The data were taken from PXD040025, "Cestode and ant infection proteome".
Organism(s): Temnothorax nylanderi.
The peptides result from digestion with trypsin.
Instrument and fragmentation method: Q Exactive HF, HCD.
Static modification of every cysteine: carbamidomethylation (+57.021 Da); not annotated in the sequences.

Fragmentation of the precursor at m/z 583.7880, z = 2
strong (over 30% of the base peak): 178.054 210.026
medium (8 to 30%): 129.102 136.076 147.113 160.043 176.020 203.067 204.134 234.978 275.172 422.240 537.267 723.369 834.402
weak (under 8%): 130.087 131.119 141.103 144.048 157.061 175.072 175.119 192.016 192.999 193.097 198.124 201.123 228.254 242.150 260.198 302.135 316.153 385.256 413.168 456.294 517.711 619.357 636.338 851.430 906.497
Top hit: unidentified
Measured neutral mass: 1165.561 Da